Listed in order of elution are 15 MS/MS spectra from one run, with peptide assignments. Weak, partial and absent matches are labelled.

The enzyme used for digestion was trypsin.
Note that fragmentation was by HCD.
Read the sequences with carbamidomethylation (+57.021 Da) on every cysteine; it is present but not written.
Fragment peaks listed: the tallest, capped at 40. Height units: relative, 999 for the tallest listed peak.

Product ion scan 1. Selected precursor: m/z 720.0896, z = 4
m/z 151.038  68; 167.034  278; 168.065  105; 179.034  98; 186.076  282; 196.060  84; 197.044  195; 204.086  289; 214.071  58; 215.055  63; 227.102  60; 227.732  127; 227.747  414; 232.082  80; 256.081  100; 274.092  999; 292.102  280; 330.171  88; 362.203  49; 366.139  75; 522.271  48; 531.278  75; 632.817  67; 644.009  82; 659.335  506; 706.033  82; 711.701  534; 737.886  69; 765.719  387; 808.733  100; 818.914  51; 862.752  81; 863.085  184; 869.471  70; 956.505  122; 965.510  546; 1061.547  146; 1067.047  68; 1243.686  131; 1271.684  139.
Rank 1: no reliable match

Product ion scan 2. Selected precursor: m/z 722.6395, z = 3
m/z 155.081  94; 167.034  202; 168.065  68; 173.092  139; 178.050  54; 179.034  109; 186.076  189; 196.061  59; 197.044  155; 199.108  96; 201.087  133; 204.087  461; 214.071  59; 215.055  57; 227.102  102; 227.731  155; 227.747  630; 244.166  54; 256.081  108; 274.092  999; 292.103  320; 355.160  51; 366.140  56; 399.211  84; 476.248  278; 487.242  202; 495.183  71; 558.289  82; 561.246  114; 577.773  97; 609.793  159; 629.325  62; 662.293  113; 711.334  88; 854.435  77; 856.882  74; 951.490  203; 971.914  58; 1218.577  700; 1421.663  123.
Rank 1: not identified

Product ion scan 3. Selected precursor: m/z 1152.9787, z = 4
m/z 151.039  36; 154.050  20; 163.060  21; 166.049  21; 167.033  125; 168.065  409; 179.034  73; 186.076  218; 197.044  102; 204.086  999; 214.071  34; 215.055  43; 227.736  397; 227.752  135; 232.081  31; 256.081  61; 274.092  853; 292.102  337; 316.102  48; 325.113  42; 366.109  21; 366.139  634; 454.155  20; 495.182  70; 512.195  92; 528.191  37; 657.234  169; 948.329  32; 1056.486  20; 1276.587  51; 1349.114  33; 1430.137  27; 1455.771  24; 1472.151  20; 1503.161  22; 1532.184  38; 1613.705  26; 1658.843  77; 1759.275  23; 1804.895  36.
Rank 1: unassigned

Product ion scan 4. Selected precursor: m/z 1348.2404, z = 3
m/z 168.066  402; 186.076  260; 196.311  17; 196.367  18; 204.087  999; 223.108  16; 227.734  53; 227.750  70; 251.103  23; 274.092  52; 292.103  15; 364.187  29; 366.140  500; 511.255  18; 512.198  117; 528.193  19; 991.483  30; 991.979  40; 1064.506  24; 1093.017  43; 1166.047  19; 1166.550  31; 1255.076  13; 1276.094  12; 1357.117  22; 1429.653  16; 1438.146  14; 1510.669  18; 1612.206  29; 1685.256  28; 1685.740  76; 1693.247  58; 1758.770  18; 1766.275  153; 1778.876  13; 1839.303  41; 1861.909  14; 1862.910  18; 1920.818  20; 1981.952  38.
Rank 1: SYIFIYDGNKN[+2262.8143]STTR isolated at M+1 (0.90)
Mods: an N-glycan of composition HexNAc5Hex5Fuc1NeuAc1 on N11
Elemental formula: C166H261N27O88
Peak annotations:
m/z 168.066  402 <oxonium HexNAc-2H2O>; 186.076  260 <oxonium HexNAc-H2O>; 196.311  17 <?>; 196.367  18 <?>; 204.087  999 <oxonium HexNAc>; 223.108  16 <a2>; 227.734  53 <?>; 227.750  70 <?>; 251.103  23 <b2>; 274.092  52 <oxonium NeuAc-H2O>; 292.103  15 <oxonium NeuAc>; 364.187  29 <b3>; 366.140  500 <oxonium HexHexNAc>; 511.255  18 <b4>; 512.198  117 <oxonium HexHexNAcFuc>; 528.193  19 <oxonium Hex2HexNAc>; 991.483  30 <Y1²⁺>; 991.979  40 <Y1²⁺ isotope>; 1064.506  24 <Y1+Fuc²⁺>; 1093.017  43 <Y2²⁺>; 1166.047  19 <Y2+Fuc²⁺>; 1166.550  31 <Y2+Fuc²⁺ isotope>; 1255.076  13 <Y4²⁺>; 1276.094  12 <?>; 1357.117  22 <?>; 1429.653  16 <?>; 1438.146  14 <?>; 1510.669  18 <?>; 1612.206  29 <?>; 1685.256  28 <?>; 1685.740  76 <?>; 1693.247  58 <?>; 1758.770  18 <?>; 1766.275  153 <?>; 1778.876  13 <Y0>; 1839.303  41 <?>; 1861.909  14 <?>; 1862.910  18 <?>; 1920.818  20 <?>; 1981.952  38 <Y1>.

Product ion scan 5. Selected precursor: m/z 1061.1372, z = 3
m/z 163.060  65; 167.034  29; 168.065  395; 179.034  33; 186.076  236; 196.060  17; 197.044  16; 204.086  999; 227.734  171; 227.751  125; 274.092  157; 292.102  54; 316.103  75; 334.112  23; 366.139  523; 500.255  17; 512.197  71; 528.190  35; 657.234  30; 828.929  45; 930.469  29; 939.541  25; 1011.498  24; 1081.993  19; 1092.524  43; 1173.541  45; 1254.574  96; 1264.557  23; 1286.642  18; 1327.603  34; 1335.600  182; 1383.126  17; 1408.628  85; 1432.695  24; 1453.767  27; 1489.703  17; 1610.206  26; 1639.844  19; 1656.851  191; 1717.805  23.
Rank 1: no peptide assigned

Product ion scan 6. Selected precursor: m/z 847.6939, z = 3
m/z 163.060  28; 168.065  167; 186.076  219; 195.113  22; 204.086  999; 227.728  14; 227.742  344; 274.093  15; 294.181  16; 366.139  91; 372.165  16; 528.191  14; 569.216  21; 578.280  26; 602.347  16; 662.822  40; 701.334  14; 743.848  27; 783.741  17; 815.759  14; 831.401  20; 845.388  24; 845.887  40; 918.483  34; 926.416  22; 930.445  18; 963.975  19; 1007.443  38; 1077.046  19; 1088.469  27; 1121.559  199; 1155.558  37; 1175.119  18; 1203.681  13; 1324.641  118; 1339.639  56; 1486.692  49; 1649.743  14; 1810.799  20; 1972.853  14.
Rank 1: no confident match

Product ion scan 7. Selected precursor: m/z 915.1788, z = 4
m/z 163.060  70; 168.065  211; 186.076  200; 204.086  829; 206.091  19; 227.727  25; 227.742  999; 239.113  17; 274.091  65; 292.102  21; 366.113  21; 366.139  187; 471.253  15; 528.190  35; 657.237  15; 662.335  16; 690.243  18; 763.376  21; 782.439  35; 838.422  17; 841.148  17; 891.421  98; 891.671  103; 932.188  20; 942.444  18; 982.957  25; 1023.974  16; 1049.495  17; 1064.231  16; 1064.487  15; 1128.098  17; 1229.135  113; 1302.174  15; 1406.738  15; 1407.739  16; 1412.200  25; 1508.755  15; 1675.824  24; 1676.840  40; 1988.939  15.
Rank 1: ITQQPLTPASQVNLTCQVQK plus an N-glycan near 1404 Da; its composition is open (0.90)
Peak annotations:
m/z 163.060  70 <?>; 168.065  211 <oxonium HexNAc-2H2O>; 186.076  200 <oxonium HexNAc-H2O>; 204.086  829 <oxonium HexNAc>; 206.091  19 <?>; 227.727  25 <?>; 227.742  999 <?>; 239.113  17 <?>; 274.091  65 <?>; 292.102  21 <?>; 366.113  21 <?>; 366.139  187 <oxonium HexHexNAc>; 471.253  15 <b4>; 528.190  35 <oxonium Hex2HexNAc>; 657.237  15 <?>; 662.335  16 <y5>; 690.243  18 <?>; 763.376  21 <y6>; 782.439  35 <b7>; 838.422  17 <?>; 841.148  17 <?>; 891.421  98 <?>; 891.671  103 <?>; 932.188  20 <?>; 942.444  18 <?>; 982.957  25 <?>; 1023.974  16 <?>; 1049.495  17 <Y5³⁺>; 1064.231  16 <?>; 1064.487  15 <?>; 1128.098  17 <?>; 1229.135  113 <Y1²⁺>; 1302.174  15 <Y1+Fuc²⁺>; 1406.738  15 <?>; 1407.739  16 <?>; 1412.200  25 <?>; 1508.755  15 <?>; 1675.824  24 <?>; 1676.840  40 <?>; 1988.939  15 <?>.

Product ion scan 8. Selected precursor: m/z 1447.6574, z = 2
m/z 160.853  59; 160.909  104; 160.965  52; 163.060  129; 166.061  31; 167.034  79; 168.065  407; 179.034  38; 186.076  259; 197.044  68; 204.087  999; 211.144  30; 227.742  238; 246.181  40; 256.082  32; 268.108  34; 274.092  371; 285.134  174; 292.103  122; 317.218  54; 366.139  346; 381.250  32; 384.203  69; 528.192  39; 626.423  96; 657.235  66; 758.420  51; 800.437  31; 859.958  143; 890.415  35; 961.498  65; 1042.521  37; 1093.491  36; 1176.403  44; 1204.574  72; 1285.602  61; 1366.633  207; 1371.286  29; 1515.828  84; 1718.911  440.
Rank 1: FHVNYTQPLVAVK carrying about 1378 Da of N-glycan of unsettled composition (0.90)
Peak annotations:
m/z 160.853  59 <?>; 160.909  104 <?>; 160.965  52 <?>; 163.060  129 <?>; 166.061  31 <?>; 167.034  79 <?>; 168.065  407 <oxonium HexNAc-2H2O>; 179.034  38 <?>; 186.076  259 <oxonium HexNAc-H2O>; 197.044  68 <?>; 204.087  999 <oxonium HexNAc>; 211.144  30 <internal PL>; 227.742  238 <?>; 246.181  40 <y2>; 256.082  32 <?>; 268.108  34 <?>; 274.092  371 <?>; 285.134  174 <b2>; 292.103  122 <?>; 317.218  54 <y3>; 366.139  346 <oxonium HexHexNAc>; 381.250  32 <internal PLVA>; 384.203  69 <b3>; 528.192  39 <oxonium Hex2HexNAc>; 626.423  96 <y6>; 657.235  66 <?>; 758.420  51 <Y0²⁺>; 800.437  31 <?>; 859.958  143 <Y1²⁺>; 890.415  35 <b7>; 961.498  65 <Y2²⁺>; 1042.521  37 <Y3²⁺>; 1093.491  36 <?>; 1176.403  44 <?>; 1204.574  72 <Y5²⁺>; 1285.602  61 <?>; 1366.633  207 <?>; 1371.286  29 <?>; 1515.828  84 <Y0>; 1718.911  440 <Y1>.

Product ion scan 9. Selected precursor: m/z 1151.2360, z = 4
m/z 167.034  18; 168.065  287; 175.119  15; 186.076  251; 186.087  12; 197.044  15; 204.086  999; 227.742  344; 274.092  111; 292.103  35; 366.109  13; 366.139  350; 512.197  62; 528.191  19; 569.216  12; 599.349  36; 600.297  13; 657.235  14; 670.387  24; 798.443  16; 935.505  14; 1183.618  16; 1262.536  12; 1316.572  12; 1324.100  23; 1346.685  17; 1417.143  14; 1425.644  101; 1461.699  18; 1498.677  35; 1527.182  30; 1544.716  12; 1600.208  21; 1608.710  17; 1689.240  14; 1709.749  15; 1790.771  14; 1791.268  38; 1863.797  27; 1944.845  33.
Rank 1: ANDSDQGANAEIDYTFHQAPEVVR with an N-glycan of about 1955 Da, composition not settled (0.90)
Peak annotations:
m/z 167.034  18 <?>; 168.065  287 <oxonium HexNAc-2H2O>; 175.119  15 <y1>; 186.076  251 <oxonium HexNAc-H2O>; 186.087  12 <b2>; 197.044  15 <?>; 204.086  999 <oxonium HexNAc>; 227.742  344 <?>; 274.092  111 <oxonium NeuAc-H2O>; 292.103  35 <oxonium NeuAc>; 366.109  13 <?>; 366.139  350 <oxonium HexHexNAc>; 512.197  62 <?>; 528.191  19 <oxonium Hex2HexNAc>; 569.216  12 <?>; 599.349  36 <y5>; 600.297  13 <?>; 657.235  14 <oxonium HexHexNAcNeuAc>; 670.387  24 <y6>; 798.443  16 <y7>; 935.505  14 <y8>; 1183.618  16 <y10>; 1262.536  12 <?>; 1316.572  12 <?>; 1324.100  23 <Y0²⁺>; 1346.685  17 <y11>; 1417.143  14 <?>; 1425.644  101 <Y1²⁺>; 1461.699  18 <y12>; 1498.677  35 <?>; 1527.182  30 <Y2²⁺>; 1544.716  12 <?>; 1600.208  21 <?>; 1608.710  17 <?>; 1689.240  14 <Y4²⁺>; 1709.749  15 <?>; 1790.771  14 <?>; 1791.268  38 <?>; 1863.797  27 <?>; 1944.845  33 <?>.

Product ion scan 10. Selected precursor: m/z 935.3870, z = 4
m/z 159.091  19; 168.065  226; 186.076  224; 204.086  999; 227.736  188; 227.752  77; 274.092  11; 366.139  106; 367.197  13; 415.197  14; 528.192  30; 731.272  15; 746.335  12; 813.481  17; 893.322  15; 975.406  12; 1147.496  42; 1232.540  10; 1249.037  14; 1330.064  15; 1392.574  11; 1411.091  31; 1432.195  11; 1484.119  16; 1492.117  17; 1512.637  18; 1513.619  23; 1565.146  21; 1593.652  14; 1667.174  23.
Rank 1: LDWLGNCSGLNDESYGYK carrying about 1648 Da of N-glycan of unsettled composition (0.90)
Peak annotations:
m/z 159.091  19 <imm W>; 168.065  226 <oxonium HexNAc-2H2O>; 186.076  224 <oxonium HexNAc-H2O>; 204.086  999 <oxonium HexNAc>; 227.736  188 <?>; 227.752  77 <?>; 274.092  11 <?>; 366.139  106 <oxonium HexHexNAc>; 367.197  13 <y3>; 415.197  14 <b3>; 528.192  30 <oxonium Hex2HexNAc>; 731.272  15 <?>; 746.335  12 <y6>; 813.481  17 <?>; 893.322  15 <?>; 975.406  12 <y8>; 1147.496  42 <Y1²⁺>; 1232.540  10 <y11>; 1249.037  14 <Y2²⁺>; 1330.064  15 <Y3²⁺>; 1392.574  11 <y12>; 1411.091  31 <Y4²⁺>; 1432.195  11 <?>; 1484.119  16 <?>; 1492.117  17 <Y5²⁺>; 1512.637  18 <?>; 1513.619  23 <?>; 1565.146  21 <?>; 1593.652  14 <?>; 1667.174  23 <?>.

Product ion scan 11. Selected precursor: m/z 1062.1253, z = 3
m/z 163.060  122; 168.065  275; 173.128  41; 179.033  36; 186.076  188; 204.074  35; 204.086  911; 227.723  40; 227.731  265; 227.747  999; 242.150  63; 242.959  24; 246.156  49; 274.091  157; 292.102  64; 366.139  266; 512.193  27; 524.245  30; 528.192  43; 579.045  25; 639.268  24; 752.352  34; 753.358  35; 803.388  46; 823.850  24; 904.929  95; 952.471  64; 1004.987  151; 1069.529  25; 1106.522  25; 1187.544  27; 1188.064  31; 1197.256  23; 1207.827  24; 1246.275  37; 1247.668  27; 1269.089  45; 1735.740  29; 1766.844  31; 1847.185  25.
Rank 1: no peptide assigned

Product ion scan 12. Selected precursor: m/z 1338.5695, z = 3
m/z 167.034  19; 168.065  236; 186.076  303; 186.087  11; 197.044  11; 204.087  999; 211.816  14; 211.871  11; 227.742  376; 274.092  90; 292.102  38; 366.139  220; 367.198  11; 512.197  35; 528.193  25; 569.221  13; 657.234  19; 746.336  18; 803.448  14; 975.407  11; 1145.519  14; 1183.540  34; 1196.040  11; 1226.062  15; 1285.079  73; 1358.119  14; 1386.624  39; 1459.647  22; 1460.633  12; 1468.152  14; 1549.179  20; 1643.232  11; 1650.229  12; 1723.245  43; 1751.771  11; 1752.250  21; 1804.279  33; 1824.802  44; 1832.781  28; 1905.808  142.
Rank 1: FKLDWLGNCSGLNDESYGYK, glycosylated (about 1648 Da of glycan, composition uncertain) (0.90)
Peak annotations:
m/z 167.034  19 <?>; 168.065  236 <oxonium HexNAc-2H2O>; 186.076  303 <oxonium HexNAc-H2O>; 186.087  11 <?>; 197.044  11 <?>; 204.087  999 <oxonium HexNAc>; 211.816  14 <?>; 211.871  11 <?>; 227.742  376 <?>; 274.092  90 <?>; 292.102  38 <?>; 366.139  220 <oxonium HexHexNAc>; 367.198  11 <y3>; 512.197  35 <oxonium HexHexNAcFuc>; 528.193  25 <oxonium Hex2HexNAc>; 569.221  13 <?>; 657.234  19 <?>; 746.336  18 <y6>; 803.448  14 <b6>; 975.407  11 <y8>; 1145.519  14 <y10>; 1183.540  34 <Y0²⁺>; 1196.040  11 <?>; 1226.062  15 <?>; 1285.079  73 <Y1²⁺>; 1358.119  14 <Y1+Fuc²⁺>; 1386.624  39 <Y2²⁺>; 1459.647  22 <Y2+Fuc²⁺>; 1460.633  12 <?>; 1468.152  14 <?>; 1549.179  20 <?>; 1643.232  11 <?>; 1650.229  12 <?>; 1723.245  43 <?>; 1751.771  11 <?>; 1752.250  21 <?>; 1804.279  33 <?>; 1824.802  44 <?>; 1832.781  28 <?>; 1905.808  142 <?>.

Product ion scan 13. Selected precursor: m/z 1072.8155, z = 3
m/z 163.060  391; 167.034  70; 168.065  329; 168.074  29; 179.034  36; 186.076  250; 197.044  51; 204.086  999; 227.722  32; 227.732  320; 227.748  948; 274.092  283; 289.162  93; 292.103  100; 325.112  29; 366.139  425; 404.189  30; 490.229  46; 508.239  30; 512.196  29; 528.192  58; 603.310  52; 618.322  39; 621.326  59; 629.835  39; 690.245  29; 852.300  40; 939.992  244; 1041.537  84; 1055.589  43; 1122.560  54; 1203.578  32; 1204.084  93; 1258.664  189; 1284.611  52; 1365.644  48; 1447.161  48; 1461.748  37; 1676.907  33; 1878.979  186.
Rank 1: LSYSGIPLNLTLDNR carrying about 1541 Da of N-glycan of unsettled composition (0.90)
Peak annotations:
m/z 163.060  391 <?>; 167.034  70 <?>; 168.065  329 <oxonium HexNAc-2H2O>; 168.074  29 <?>; 179.034  36 <?>; 186.076  250 <oxonium HexNAc-H2O>; 197.044  51 <?>; 204.086  999 <oxonium HexNAc>; 227.722  32 <?>; 227.732  320 <?>; 227.748  948 <?>; 274.092  283 <?>; 289.162  93 <y2>; 292.103  100 <?>; 325.112  29 <?>; 366.139  425 <oxonium HexHexNAc>; 404.189  30 <y3>; 490.229  46 <b5-H2O>; 508.239  30 <b5>; 512.196  29 <?>; 528.192  58 <oxonium Hex2HexNAc>; 603.310  52 <b6-H2O>; 618.322  39 <y5>; 621.326  59 <b6>; 629.835  39 <?>; 690.245  29 <?>; 852.300  40 <?>; 939.992  244 <Y1²⁺>; 1041.537  84 <Y2²⁺>; 1055.589  43 <y9>; 1122.560  54 <Y3²⁺>; 1203.578  32 <Y4²⁺>; 1204.084  93 <?>; 1258.664  189 <?>; 1284.611  52 <Y5²⁺>; 1365.644  48 <?>; 1447.161  48 <?>; 1461.748  37 <?>; 1676.907  33 <?>; 1878.979  186 <Y1>.

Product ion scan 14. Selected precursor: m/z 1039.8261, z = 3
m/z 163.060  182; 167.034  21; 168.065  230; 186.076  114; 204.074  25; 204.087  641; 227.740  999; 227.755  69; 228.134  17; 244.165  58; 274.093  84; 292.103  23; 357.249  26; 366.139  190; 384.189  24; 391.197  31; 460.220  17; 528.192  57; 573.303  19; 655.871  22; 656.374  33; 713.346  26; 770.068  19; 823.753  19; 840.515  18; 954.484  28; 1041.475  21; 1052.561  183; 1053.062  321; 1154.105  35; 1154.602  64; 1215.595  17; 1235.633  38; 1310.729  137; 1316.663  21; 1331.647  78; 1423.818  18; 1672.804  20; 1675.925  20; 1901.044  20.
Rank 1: LNYSLPTGQSIEIQLPK, glycosylated (about 1216 Da of glycan, composition uncertain) (0.90)
Peak annotations:
m/z 163.060  182 <?>; 167.034  21 <?>; 168.065  230 <oxonium HexNAc-2H2O>; 186.076  114 <oxonium HexNAc-H2O>; 204.074  25 <?>; 204.087  641 <oxonium HexNAc>; 227.740  999 <?>; 227.755  69 <?>; 228.134  17 <b2>; 244.165  58 <y2>; 274.093  84 <?>; 292.103  23 <?>; 357.249  26 <y3>; 366.139  190 <oxonium HexHexNAc>; 384.189  24 <internal PTGQ>; 391.197  31 <b3>; 460.220  17 <b4-H2O>; 528.192  57 <oxonium Hex2HexNAc>; 573.303  19 <b5-H2O>; 655.871  22 <y12²⁺>; 656.374  33 <y12²⁺ isotope>; 713.346  26 <?>; 770.068  19 <?>; 823.753  19 <Y3³⁺>; 840.515  18 <y7>; 954.484  28 <?>; 1041.475  21 <?>; 1052.561  183 <Y1²⁺>; 1053.062  321 <Y1²⁺ isotope>; 1154.105  35 <Y2²⁺>; 1154.602  64 <Y2²⁺ isotope>; 1215.595  17 <?>; 1235.633  38 <?>; 1310.729  137 <y12>; 1316.663  21 <?>; 1331.647  78 <?>; 1423.818  18 <y13>; 1672.804  20 <?>; 1675.925  20 <?>; 1901.044  20 <Y0>.

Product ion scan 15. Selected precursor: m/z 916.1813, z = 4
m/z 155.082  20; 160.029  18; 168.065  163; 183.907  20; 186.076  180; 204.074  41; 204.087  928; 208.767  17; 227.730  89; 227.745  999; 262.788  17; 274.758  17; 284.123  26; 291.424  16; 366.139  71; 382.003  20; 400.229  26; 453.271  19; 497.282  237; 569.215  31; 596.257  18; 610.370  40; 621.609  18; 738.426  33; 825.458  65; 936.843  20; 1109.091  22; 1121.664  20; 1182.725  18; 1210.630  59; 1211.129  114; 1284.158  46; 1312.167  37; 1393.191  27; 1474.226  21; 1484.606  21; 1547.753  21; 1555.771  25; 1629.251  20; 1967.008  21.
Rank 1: IGPGEPLELLCNVSGALPPAGR, glycosylated (about 1445 Da of glycan, composition uncertain) (0.90)
Peak annotations:
m/z 155.082  20 <internal GP>; 160.029  18 <?>; 168.065  163 <oxonium HexNAc-2H2O>; 183.907  20 <?>; 186.076  180 <oxonium HexNAc-H2O>; 204.074  41 <?>; 204.087  928 <oxonium HexNAc>; 208.767  17 <?>; 227.730  89 <?>; 227.745  999 <?>; 262.788  17 <?>; 274.758  17 <?>; 284.123  26 <internal PGE>; 291.424  16 <?>; 366.139  71 <oxonium HexHexNAc>; 382.003  20 <?>; 400.229  26 <y4>; 453.271  19 <internal PLEL>; 497.282  237 <y5>; 569.215  31 <?>; 596.257  18 <?>; 610.370  40 <y6>; 621.609  18 <?>; 738.426  33 <y8>; 825.458  65 <y9>; 936.843  20 <?>; 1109.091  22 <Y0²⁺>; 1121.664  20 <?>; 1182.725  18 <?>; 1210.630  59 <Y1²⁺>; 1211.129  114 <Y1²⁺ isotope>; 1284.158  46 <?>; 1312.167  37 <Y2²⁺>; 1393.191  27 <Y3²⁺>; 1474.226  21 <Y4²⁺>; 1484.606  21 <?>; 1547.753  21 <?>; 1555.771  25 <?>; 1629.251  20 <?>; 1967.008  21 <?>.